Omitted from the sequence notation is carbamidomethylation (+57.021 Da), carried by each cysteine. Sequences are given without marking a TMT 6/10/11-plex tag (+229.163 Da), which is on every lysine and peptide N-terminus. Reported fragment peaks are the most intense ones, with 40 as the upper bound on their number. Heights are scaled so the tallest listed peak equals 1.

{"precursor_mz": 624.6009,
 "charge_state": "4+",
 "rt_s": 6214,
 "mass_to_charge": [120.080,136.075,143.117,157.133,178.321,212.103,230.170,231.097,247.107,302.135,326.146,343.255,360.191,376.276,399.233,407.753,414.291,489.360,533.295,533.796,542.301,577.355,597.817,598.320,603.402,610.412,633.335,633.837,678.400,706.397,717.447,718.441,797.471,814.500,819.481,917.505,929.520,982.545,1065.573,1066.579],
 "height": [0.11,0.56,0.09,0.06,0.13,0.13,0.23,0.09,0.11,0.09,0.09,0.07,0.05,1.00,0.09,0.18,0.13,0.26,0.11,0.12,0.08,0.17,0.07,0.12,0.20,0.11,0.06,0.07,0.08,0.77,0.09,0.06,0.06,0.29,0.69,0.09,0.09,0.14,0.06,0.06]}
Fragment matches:
- 376.276: y1 +K
- 489.360: y2 +I
- 603.402: y3 +N
- 717.447: y4 +N
- 814.500: y5 +P
- 407.753: y5(2+)
- 929.520: y6 +D
- 343.255: b1 +L
- 414.291: b2 +A
- 577.355: b3 +Y
- 706.397: b4 +E
- 819.481: b5 +L
- 982.545: b6 +Y
- 797.471: y5-NH3
- 1065.573: b7-H2O
- 678.400: a4
- 212.103: internal PN
- 231.097: internal TE
- 302.135: internal TEA
- 326.146: internal PNN
- 136.075: imm Y
- 230.170: whole tag
- 1066.579: b7-H2O isotope
Suggested sequence: LAYELYTEALGIDPNNIK
Confidence in the match: confident
PTMs: only the fixed ones; Error: +0.8 ppm; Taxon: Homo sapiens; Stretches of unproven order: T7-I12

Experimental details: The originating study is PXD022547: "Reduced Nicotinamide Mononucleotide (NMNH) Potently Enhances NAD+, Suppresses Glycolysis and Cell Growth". Species of origin: Homo sapiens. Recorded for this sample: material: cultured cells. The protein sample was treated with trypsin for digestion. Which instrument and fragmentation? Orbitrap Fusion Lumos and HCD.